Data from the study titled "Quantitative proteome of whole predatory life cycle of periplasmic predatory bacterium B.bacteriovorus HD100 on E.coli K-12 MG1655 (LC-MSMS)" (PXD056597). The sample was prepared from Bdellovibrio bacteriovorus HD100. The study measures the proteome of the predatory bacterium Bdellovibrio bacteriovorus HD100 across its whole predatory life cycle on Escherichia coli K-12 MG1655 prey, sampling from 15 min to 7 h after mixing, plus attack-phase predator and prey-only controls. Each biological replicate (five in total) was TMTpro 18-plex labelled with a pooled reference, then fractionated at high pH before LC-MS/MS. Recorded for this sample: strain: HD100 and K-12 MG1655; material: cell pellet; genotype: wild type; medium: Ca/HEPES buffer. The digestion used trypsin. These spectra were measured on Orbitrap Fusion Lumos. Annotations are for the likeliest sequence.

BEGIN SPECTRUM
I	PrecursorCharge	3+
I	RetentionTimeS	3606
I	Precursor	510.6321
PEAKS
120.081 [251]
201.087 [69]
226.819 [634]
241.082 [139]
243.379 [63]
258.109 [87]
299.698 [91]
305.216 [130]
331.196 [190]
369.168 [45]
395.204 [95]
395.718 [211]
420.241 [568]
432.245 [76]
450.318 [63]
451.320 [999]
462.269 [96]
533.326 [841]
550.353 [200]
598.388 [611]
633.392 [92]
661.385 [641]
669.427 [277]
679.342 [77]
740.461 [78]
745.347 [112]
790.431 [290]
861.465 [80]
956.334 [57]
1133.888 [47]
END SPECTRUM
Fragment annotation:
451.320,y1+
533.326,b2+
661.385,b3+
598.388,y2+
420.241,b1+
790.431,b4+
669.427,y3+
120.081,Imm-F
305.216,tag ion
633.392,a3+
299.698,y2++
258.109,int(QE)
861.465,b5+
740.461,y4+
201.087,int(EA)
Match: (tmtpro)-DIQEAAFK(tmtpro)
P(correct): 99%
Other contenders: n/a
Modified residues: a TMTpro tag on the N-terminus and a TMTpro tag on K8 | Elemental formula: C57[13C]14H114N12[15N]4O20 | Monoisotopic mass: 1528.8746 Da | Backbone bonds with an ion: 7 of 7 | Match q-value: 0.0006 | Organism: Bdellovibrio bacteriovorus | Neutral mass: 1528.874 Da | Residues the ladder does not order: none